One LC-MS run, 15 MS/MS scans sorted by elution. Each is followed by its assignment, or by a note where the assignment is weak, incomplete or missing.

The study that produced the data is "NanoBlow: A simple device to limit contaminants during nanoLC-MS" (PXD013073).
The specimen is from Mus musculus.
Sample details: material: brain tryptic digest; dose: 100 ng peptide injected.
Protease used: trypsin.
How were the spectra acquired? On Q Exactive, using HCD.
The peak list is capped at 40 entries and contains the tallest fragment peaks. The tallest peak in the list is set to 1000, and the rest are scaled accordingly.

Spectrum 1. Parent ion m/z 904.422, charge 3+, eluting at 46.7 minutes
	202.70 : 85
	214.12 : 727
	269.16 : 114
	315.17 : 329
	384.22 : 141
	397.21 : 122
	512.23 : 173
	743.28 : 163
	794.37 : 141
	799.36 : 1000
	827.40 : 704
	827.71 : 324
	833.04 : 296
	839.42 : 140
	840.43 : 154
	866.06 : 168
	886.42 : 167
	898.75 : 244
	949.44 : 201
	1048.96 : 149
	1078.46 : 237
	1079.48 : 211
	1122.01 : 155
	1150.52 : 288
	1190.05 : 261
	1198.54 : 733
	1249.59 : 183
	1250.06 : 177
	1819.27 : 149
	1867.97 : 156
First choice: VNTPGSQEEDSRPSSAQLLSDDSYK at M+1 (90%)
Bonds covered: 6 of 24
Protein: 480-kDa ankyrinG (Ank3, W6PPR4)
Order not shown by the fragments: V1-N2, P4-E8, E9-D10, S11-D21, S23-K25
Ion assignments:
y22(3+) 799.36
y22(2+) 1198.54
b2 214.12
y15(2+) 827.40
b3 315.17
y23(3+) 833.04
y17(2+) 949.44
y4 512.23
y3 397.21

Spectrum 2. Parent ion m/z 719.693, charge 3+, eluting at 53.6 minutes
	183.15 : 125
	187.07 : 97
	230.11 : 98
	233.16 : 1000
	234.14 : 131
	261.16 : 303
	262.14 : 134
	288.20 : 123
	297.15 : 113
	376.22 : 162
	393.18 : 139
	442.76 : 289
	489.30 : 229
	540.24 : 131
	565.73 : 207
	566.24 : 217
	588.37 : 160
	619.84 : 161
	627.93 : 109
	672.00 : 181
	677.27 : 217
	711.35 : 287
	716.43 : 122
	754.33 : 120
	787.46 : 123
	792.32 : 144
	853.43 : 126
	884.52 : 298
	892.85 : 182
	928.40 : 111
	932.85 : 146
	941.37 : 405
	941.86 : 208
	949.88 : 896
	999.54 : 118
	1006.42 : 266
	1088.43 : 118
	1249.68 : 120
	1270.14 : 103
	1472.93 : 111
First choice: AAPLC[Carbamidomethyl]KEEEEDPAQVLAASK at M+1 (90%)
Bonds covered: 9 of 19
Protein: Ubiquitin carboxyl-terminal hydrolase MINDY-2 (Mindy2, Q6PDI6)
Order not shown by the fragments: P3-E10, S19-K20
Ion assignments:
y9 884.52
y9(2+) 442.76
y5 489.30
y18(3+) 672.00
y4 376.22
y6 588.37
y2 234.14
y8 787.46
y7 716.43
y10 999.54

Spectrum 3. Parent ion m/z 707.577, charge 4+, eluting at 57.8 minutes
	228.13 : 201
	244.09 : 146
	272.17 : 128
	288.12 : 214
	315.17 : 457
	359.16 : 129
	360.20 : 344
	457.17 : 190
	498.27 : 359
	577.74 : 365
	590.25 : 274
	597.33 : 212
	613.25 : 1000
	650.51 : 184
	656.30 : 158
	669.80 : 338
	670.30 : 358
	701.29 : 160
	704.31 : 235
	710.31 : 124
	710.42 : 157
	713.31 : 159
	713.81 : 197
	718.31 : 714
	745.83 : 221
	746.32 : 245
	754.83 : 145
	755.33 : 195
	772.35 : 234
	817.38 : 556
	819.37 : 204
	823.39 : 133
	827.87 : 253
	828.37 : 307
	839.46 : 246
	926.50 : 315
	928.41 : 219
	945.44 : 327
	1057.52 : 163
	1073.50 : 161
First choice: HC[Carbamidomethyl]AYEHDIQALSTQVQQVQDDGQR at M+1 (85%); alternatively anything else (15%)
Bonds covered: 12 of 23
Protein: Spectrin beta chain (Sptbn2, Q68FG2)
Order not shown by the fragments: H1-D7, I8-Q9, T13-Q14, G22-R24
Ion assignments:
b10(2+) 613.25
y6 718.31
y7 817.38
b9(2+) 577.74
b11(2+)+i 670.30
y3 360.20
b11(2+) 669.80
y8 945.44
b14(2+)+i 828.37
y5 590.25
b14(2+) 827.87
b12-H2O(2+) 704.31
y8-NH3 928.41
internal QV 228.13
b12(2+)+i 713.81
b13-H2O(2+)+i 755.33
b7(2+) 457.17
y9 1073.50
y6-NH3 701.29
b12(2+) 713.31
internal QD 244.09
b13-H2O(2+) 754.83

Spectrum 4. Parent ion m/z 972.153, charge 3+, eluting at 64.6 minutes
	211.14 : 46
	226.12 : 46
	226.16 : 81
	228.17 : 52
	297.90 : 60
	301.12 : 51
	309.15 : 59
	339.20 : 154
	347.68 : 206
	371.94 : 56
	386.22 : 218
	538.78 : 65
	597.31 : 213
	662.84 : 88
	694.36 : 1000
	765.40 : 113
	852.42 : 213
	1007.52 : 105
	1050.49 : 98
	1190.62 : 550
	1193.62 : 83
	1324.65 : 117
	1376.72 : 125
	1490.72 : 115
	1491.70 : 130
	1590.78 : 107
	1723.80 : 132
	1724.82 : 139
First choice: ANGNPKPTVQWMVN[Deamidated]GEPLQSAPPNPNR (80%); alternatively anything else (20%)
Ion assignments:
y6 694.36
y11 1190.62
y3 386.22
y8 852.42
y5 597.31
y6(2+) 347.68
internal PLQ 339.20
b16 1724.82
y14 1491.70
b12 1324.65
y7 765.40
y15 1590.78
b10 1007.52
b12(2+) 662.84
b11 1193.62
internal PK 226.16
y10-NH3(2+) 538.78
internal PPN 309.15
internal PL 211.14

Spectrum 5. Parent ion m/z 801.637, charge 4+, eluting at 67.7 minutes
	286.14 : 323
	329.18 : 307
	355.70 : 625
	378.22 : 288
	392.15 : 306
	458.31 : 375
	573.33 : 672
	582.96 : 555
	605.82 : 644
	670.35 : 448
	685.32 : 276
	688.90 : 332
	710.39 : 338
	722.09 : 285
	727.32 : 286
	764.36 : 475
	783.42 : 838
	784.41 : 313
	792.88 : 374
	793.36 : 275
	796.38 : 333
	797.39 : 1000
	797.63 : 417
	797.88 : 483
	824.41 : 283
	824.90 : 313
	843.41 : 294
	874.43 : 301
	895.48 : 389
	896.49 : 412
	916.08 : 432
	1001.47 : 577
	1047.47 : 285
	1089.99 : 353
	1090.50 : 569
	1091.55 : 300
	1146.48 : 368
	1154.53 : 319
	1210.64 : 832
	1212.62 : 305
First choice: LFGHSQLLQSDDDVGDHQ[Deamidated]PFANAHDVLAR (80%); alternatively LFGHSQLLQSDDDVGDHQPFANAHDVLAR at M+1 (5%); alternatively anything else (15%)
The extra dalton could be deamidation or an isotope peak.
Protein: Transmembrane protein 9B (Tmem9b, Q9JJR8)
Ion assignments (first sequence):
precursor-NH3(4+) 797.39
b7 783.42
y11 1210.64
y5 573.33
y11(2+) 605.82
y6(2+) 355.70
y20(2+) 1090.50
b15-H2O(2+) 797.88
y12(2+) 670.35
b25(3+) 916.08
b8 896.49
y8 895.48
y4 458.31
y6 710.39
y14(2+) 796.38
y21(2+) 1154.53
y15(2+) 824.90
internal SQL 329.18
y16(2+) 874.43
y20(3+) 727.32

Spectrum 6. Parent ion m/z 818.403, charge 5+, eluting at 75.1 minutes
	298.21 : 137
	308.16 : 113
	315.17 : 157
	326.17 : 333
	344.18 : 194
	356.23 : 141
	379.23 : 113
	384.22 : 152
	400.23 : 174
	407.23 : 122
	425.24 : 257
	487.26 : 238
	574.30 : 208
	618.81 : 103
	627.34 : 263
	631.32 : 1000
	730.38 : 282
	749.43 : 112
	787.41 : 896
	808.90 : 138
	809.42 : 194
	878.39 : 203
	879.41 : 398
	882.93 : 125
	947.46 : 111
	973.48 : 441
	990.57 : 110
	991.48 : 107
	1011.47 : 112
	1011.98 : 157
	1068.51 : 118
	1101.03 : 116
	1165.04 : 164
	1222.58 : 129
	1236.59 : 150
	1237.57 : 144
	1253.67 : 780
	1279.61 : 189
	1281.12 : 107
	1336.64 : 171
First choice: ELTVNPAAAGDVHPIMHHPPSQIDDLETQWGVGSSPQR at M+1 (45%); alternatively ELTVN[Deamidated]PAAAGDVHPIMHHPPSQIDDLETQWGVGSSPQR (5%); alternatively anything else (50%)
Ion assignments (first sequence):
y6 631.32
y8 787.41
y9 973.48
b3-H2O 326.17
y7 730.38
b4-H2O 425.24
y4 487.26
y5 574.30
b3 344.18
y3 400.23
b16(2+) 808.90

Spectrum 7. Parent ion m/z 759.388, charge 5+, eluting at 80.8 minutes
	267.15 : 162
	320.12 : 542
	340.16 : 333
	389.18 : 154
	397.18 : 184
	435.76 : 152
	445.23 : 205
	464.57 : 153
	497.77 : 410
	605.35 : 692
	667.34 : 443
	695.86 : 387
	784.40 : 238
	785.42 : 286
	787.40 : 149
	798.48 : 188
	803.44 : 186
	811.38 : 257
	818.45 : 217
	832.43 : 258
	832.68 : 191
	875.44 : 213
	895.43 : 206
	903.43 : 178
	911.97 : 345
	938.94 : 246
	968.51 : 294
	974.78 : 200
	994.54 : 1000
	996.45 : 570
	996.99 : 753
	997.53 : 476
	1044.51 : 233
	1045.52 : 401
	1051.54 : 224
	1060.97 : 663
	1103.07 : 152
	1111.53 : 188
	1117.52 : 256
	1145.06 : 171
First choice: GDFFPPERPQQLPHGLGGIGMGLGPGGQPIDANHLSK at M+1 (50%); alternatively anything else (50%)
Ion assignments:
y9 994.54
b3 320.12
y13(2+) 667.34
y9(2+) 497.77
y14(2+) 695.86
internal PGGQ 340.16
y7 784.40
y13(3+) 445.23
b22(2+) 1145.06

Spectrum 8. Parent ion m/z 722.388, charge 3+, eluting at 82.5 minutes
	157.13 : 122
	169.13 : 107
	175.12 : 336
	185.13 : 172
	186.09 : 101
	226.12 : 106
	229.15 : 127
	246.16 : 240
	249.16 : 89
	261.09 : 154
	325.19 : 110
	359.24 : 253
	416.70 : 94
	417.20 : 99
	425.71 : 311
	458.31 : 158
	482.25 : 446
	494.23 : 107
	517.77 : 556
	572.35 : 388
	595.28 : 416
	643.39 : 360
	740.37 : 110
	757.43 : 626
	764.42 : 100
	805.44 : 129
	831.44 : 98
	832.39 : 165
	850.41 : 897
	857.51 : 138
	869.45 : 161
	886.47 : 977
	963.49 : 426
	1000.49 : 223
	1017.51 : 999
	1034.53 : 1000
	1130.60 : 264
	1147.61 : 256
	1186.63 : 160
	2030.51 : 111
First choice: EHALAQAELLKRQEELER at M+2 (55%); alternatively anything else (45%)
Ion assignments:
b8 850.41
b9(2+) 482.25
b9 963.49
y1 175.12
b8(2+) 425.71
b8-H2O 832.39
b4(2+) 226.12
b8-H2O(2+)+i 417.20
b8-H2O(2+) 416.70

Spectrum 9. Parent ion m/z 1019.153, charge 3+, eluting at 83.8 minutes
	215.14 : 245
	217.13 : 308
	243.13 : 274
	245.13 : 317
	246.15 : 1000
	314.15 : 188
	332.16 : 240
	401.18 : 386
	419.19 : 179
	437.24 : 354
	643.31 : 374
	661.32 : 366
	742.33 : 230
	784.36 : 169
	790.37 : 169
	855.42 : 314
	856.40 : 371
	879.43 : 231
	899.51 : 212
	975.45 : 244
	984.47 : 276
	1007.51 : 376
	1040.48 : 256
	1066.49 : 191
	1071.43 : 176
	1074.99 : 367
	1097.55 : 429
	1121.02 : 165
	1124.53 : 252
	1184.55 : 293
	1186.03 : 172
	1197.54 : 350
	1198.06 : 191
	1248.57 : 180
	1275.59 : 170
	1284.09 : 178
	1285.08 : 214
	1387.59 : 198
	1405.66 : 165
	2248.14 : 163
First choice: IEPFSSPPELPDVMKPQ[Deamidated]DSGGSANEQAVQ (35%); alternatively IEPFSSPPELPDVMKPQDSGGSAN[Deamidated]EQAVQ (20%); alternatively IEPFSSPPELPDVMKPQDSGGSANEQAVQ at M+1 (15%); alternatively IEPFSSPPELPDVMKPQDSGGSANEQ[Deamidated]AVQ (5%); alternatively anything else (25%)
Ion assignments (first sequence):
y2 246.15
b10 1097.55
b6-H2O 643.31
b6 661.32
internal PPEL 437.24
b8 855.42
b23(2+) 1184.55
b9 984.47
b2 243.13
a2 215.14
internal PFS 332.16
y7-NH3 742.33
y25(2+) 1285.08
y23(2+) 1198.06
internal PFS-H2O 314.15
internal PFSS 419.19
b27(2+) 1405.66

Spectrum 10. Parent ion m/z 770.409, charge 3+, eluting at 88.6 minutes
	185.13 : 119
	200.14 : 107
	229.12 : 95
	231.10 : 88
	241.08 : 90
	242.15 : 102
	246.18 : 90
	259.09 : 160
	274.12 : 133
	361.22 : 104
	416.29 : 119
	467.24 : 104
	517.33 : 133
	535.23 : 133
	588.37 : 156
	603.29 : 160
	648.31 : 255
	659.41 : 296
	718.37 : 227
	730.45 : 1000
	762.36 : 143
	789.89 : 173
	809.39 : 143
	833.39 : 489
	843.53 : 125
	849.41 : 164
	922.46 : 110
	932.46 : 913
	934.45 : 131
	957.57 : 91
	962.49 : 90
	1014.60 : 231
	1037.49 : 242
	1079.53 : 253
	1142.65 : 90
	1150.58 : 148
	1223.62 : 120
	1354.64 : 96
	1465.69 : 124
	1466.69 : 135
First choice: no peptide assigned

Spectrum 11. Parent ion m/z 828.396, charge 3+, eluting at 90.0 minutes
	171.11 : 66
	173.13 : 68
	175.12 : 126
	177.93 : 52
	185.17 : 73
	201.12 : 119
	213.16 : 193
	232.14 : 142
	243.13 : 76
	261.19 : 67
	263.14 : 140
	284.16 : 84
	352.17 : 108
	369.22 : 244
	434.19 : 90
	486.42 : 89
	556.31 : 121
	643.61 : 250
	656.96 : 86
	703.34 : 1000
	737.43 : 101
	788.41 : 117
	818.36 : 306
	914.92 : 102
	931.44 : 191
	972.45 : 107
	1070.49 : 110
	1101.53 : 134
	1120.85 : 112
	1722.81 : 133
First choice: IVMPGYYSPENMGLLDPATSDGR (90%)
Bonds covered: 7 of 22
Protein: Glycerol-3-phosphate dehydrogenase, mitochondrial (Gpd2, Q64521)
Specificity: one end was not made by the enzyme
Order not shown by the fragments: I1-V2, P4-L14, P17-D21
Ion assignments:
y7 703.34
y8 818.36
b2 213.16
y9 931.44
y2 232.14
y1 175.12
y20(2+) 1070.49
y7(2+) 352.17
a2 185.17
internal GL 171.11

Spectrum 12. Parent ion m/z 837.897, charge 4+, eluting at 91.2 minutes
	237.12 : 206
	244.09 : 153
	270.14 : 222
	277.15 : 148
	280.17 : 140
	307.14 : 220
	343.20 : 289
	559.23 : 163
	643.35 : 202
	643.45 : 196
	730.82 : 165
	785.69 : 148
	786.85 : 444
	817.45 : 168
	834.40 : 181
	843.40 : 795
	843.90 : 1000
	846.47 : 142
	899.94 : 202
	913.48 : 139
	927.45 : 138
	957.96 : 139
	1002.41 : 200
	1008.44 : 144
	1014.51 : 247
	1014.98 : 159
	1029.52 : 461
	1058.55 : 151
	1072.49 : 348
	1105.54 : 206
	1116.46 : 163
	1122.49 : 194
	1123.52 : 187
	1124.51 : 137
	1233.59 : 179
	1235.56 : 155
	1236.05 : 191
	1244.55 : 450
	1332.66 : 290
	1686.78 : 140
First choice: LSSPVTYIDQTDDN[Deamidated]IIIETLNHEHYEC[Carbamidomethyl]K (85%); alternatively anything else (15%)
Bonds covered: 9 of 27
Protein: Amine oxidase [flavin-containing] A (Maoa, Q64133)
Order not shown by the fragments: L1-I8, D9-T11, D13-N14, I17-L20, H22-E26, C27-K28
Ion assignments:
y13(2+)+i 843.90
y13(2+) 843.40
y20(2+) 1244.55
y12(2+) 786.85
y17(2+) 1072.49
b3-H2O 270.14
y2 307.14
y14(2+) 899.94
y7 1002.41
y20-NH3(2+) 1236.05
y13-H2O(2+) 834.40
b22-H2O(2+) 1233.59
y8 1116.46
y16(2+) 1014.98
y20-H2O(2+) 1235.56
internal DQ 244.09
internal YI 277.15

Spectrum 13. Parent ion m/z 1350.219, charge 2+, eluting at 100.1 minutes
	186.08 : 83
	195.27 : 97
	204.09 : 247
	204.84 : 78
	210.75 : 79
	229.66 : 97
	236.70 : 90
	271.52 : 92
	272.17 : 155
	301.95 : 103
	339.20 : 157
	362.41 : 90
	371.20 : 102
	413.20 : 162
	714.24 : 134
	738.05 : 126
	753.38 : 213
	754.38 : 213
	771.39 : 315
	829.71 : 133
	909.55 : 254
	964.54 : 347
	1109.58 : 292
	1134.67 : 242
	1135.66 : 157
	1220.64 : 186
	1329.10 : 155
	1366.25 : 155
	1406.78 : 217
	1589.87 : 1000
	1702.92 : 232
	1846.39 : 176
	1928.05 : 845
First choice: APSLDSSLPQLPSPSSPGAPLLSNLPR at M+1 (35%); alternatively anything else (65%)
Ion assignments:
y16 1589.87
y19 1928.05
y19(2+) 964.54
b8 771.39
b11 1109.58
y8 909.55
y11 1134.67
y17 1702.92
b8-H2O+i 754.38
b8-H2O 753.38
internal PSLD 413.20
internal LPQ 339.20
y2 272.17

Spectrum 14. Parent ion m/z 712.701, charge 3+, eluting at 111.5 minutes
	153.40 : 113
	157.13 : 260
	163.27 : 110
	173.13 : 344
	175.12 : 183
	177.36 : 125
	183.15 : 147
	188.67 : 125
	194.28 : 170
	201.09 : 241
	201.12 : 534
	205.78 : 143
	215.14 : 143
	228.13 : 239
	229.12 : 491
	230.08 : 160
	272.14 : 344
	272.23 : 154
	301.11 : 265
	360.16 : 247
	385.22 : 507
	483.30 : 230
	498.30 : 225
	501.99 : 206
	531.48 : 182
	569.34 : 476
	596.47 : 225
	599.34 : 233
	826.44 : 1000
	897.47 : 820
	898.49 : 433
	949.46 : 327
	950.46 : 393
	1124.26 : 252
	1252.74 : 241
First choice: ALINADELANDVAGAEALLD[Dehydrated]R (40%); alternatively anything else (60%)
Ion assignments:
y8 826.44
y9 897.47
y3 385.22
y5 569.34
y2 272.14
internal NAD 301.11
a2 157.13
b5 483.30
y4 498.30
y1 175.12

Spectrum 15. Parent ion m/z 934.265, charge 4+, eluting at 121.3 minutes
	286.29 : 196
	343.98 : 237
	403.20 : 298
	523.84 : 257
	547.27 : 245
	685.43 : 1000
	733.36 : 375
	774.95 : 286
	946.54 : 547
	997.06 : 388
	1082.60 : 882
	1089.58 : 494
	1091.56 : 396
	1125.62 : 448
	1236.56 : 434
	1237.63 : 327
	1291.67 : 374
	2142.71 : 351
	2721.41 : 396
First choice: VVSATHQVFLPAYAAWTTELGN[Deamidated]LQSHLIPTLLNK (35%); alternatively VVSATHQVFLPAYAAWTTELGNLQ[Deamidated]SHLIPTLLNK (20%); alternatively anything else (45%)
The fragments leave the site open.
Ion assignments (first sequence):
y6 685.43
b10 1082.60
y17(2+) 946.54
y20(2+) 1125.62
y18(2+) 997.06
b24-NH3(2+) 1291.67
internal PAYA 403.20
y14(2+) 774.95